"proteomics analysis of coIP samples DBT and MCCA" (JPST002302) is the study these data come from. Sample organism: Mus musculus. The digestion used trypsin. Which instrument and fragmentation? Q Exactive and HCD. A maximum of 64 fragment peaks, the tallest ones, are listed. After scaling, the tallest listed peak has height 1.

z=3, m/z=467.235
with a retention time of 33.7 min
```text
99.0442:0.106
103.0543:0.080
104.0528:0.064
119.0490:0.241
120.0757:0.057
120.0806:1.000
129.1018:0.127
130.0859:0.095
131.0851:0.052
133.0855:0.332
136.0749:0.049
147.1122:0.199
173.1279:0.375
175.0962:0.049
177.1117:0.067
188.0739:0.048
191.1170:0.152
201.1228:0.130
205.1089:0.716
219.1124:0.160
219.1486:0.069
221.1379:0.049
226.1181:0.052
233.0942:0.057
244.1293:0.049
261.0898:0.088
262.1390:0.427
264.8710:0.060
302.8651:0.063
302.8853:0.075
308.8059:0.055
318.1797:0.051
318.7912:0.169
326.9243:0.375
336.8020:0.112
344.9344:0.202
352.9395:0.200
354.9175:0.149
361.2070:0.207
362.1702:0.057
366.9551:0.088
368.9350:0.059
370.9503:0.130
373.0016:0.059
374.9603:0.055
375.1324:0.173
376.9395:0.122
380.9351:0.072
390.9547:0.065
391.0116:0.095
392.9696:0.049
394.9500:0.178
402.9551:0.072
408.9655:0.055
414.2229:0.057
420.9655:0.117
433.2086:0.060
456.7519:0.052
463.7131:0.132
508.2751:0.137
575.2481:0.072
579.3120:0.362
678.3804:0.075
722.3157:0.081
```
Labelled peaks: 147.1122 is y1+; 262.1390 is y2+; 361.2070 is y3+; 508.2751 is y4+; 579.3120 is y5+; 678.3804 is y6+; 201.1228 is b2+; 575.2481 is b5+; 722.3157 is b6+; 129.1018 is y1-H2O+; 130.0859 is y1-NH3+; 244.1293 is y2-H2O+; 173.1279 is a2+; 318.1797 is internal FVA; 362.1702 is internal FVD; 375.1324 is internal MEN; 433.2086 is internal AFVD; 104.0528 is imm M; 120.0806 is imm F
Ranked matches:
* TVMENFVAFVDK 99%
PTMs: none | Theoretical neutral mass: 1398.6853 Da | Matched intensity: 41% | From protein: Albumin (ALB, P02769) | Species: Bos taurus | Residues the ladder does not order: T1-V2, M3-N5